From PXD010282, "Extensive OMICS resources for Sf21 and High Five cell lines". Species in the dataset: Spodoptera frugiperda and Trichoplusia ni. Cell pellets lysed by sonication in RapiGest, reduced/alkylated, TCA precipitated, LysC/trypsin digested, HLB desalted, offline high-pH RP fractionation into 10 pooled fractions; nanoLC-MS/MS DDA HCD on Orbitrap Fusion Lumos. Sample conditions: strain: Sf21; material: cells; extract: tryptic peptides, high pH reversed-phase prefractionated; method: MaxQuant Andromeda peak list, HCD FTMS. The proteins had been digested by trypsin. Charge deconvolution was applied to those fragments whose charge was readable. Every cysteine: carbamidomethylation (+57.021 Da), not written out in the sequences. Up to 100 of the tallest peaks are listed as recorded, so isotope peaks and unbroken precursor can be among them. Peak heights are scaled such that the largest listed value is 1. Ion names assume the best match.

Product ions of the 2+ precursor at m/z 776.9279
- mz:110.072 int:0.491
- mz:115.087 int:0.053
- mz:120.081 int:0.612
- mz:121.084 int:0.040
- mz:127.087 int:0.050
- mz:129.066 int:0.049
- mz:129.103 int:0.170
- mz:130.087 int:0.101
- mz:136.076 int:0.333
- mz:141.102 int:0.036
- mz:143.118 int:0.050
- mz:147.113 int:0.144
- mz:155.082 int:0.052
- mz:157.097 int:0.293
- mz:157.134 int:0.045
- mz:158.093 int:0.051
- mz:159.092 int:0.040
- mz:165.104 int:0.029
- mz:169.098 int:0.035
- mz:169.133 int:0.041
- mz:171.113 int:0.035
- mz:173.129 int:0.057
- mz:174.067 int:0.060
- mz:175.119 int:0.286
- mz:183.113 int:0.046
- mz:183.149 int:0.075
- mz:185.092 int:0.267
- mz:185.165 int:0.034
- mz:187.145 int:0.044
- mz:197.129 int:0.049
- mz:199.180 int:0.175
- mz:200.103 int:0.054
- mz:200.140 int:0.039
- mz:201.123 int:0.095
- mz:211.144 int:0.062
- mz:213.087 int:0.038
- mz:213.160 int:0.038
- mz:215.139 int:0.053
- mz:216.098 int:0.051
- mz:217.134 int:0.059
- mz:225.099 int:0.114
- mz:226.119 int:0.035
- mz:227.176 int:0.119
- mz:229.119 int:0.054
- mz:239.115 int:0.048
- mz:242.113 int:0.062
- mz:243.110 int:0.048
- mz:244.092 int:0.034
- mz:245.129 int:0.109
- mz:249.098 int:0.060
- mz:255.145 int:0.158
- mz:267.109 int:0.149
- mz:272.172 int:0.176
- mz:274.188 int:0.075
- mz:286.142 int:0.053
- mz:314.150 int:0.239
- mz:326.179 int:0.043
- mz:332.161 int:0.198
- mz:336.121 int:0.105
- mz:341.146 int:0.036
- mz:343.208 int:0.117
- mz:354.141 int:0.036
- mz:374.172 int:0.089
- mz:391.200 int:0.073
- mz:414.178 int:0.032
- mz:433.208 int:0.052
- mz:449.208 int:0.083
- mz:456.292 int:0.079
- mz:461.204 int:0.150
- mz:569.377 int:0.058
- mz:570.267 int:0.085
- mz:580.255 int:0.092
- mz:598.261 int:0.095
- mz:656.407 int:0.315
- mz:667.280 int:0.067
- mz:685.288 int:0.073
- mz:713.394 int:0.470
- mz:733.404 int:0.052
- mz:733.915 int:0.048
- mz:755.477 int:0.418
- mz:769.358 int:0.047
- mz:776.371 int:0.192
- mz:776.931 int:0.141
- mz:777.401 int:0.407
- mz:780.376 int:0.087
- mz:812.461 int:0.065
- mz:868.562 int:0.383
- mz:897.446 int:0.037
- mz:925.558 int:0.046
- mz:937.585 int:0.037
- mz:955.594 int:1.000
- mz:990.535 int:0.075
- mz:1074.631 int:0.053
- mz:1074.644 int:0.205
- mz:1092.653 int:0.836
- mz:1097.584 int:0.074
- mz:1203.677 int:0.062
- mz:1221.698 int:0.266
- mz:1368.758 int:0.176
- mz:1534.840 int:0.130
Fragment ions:
175.119: y(1)+
272.172: y(2)+
343.208: y(3)+
456.292: y(4)+
569.377: y(5)+
656.407: y(6)+
755.477: y(7)+
868.562: y(8)+
955.594: y(9)+
1092.653: y(10)+
1221.698: y(11)+
1368.758: y(12)+
733.404: y(13)++
185.092: b(2)+
332.161: b(3)+
461.204: b(4)+
598.261: b(5)+
685.288: b(6)+
897.446: b(8)+
158.093: y(1)-NH3+
255.145: y(2)-NH3+
326.179: y(3)-NH3+
937.585: y(9)-H2O+
1074.644: y(10)-H2O+
1203.677: y(11)-H2O+
314.150: b(3)-H2O+
580.255: b(5)-H2O+
667.280: b(6)-H2O+
157.097: a(2)+
433.208: a(4)+
570.267: a(5)+
776.931: prec++
141.102: internal AP-CO
169.098: internal AP
173.129: internal SI-CO
183.113: internal SI-H2O
185.165: internal IV-CO
199.180: internal IL-CO
201.123: internal SI
213.160: internal IV
217.134: internal PF-CO
225.099: internal HS
227.176: internal IL
239.115: internal EH-CO
245.129: internal PF
249.098: internal EH-H2O
267.109: internal EH
354.141: internal EHS
374.172: internal PFE
414.178: internal FEH
110.072: H immonium
120.081: F immonium
121.084: F immonium M+1
Proposed sequence: SPFEHSIVSILAPR
Confidence: very high, 99%
Theoretical neutral mass: 1551.8409 Da; Precursor mass error: +0.2 ppm